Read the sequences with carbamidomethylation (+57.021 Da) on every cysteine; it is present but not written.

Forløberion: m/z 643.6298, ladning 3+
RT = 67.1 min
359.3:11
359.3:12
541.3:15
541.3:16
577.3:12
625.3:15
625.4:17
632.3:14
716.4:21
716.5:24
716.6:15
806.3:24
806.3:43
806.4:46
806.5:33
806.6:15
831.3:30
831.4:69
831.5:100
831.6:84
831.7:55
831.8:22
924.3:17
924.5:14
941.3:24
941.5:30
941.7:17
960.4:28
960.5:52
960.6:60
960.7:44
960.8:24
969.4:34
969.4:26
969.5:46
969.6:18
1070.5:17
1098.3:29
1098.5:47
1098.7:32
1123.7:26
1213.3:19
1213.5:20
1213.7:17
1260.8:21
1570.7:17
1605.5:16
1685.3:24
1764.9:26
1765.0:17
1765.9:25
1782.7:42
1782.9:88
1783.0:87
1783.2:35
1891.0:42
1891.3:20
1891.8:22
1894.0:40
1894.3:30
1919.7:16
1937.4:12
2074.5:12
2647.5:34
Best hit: KN[+0.9840]FDADNYEDDEILVK 75%; or KNFDADN[+0.9840]YEDDEILVK 20%
Too few site-determining ions to place the modification firmly.
Explained peaks (best match): 359.3 y3; 577.3 b5; 716.5 y6; 806.4 b7; 831.5 y7; 960.6 y8; 969.5 b8; 1098.5 b9; 1123.7 y9; 1213.5 b10; 1570.7 b13; 1764.9 b15-H2O; 1782.9 b15

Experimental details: The study's record names Mycoplasmoides genitalium G37 and Mycoplasma mycoides subsp. capri str. GM12. Sample details: strain: JCVI-Syn3A; material: membrane-enriched cell fraction; genotype: synthetic minimal genome; medium: SP4 medium with 3 mg/mL maltose; time: stationary phase; extract: trypsin/Lys-C digest, C18 cleanup. Digestion: trypsin. What were the spectra measured on? LTQ Orbitrap Velos Pro. Fragment masses are of low resolution, good to about 0.5 m/z.